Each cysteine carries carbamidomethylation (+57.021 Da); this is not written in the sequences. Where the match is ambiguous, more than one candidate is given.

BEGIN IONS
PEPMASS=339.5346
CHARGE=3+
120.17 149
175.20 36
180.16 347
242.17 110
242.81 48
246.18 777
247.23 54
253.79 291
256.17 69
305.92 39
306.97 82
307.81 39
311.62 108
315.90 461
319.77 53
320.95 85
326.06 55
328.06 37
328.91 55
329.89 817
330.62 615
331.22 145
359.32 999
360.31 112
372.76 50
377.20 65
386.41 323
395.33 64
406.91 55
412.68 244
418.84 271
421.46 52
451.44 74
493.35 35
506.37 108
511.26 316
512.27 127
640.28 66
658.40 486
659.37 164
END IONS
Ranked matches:
1) DGKPLFIAR [99%]
Molecular formula: C47H77N13O12
Share of listed intensity explained: 69%
Cleavages seen: 5 of 8
Observed mass: 1015.582 Da
What each peak is:
ion	m/z
y1	175.20
y2	246.18
y3	359.32
y3^2	180.16
y4	506.37
y4^2	253.79
y8^2	451.44
b5	511.26
b5^2	256.17
b6	658.40
b6^2	329.89
b7^2	386.41
b5-H2O	493.35
b6-H2O^2	320.95
b8-H2O^2	412.68
F immonium	120.17
y3+i	360.31
b5+i	512.27
b6+i	659.37

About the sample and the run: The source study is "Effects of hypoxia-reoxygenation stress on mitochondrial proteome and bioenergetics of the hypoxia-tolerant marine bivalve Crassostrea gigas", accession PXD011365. The sample comes from Magallana gigas. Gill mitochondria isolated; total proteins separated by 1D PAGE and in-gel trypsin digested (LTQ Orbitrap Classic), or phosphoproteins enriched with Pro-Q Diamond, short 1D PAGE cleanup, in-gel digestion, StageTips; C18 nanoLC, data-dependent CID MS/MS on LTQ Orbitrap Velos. The proteins underwent trypsin digestion. Fragment tolerance: 0.5 m/z.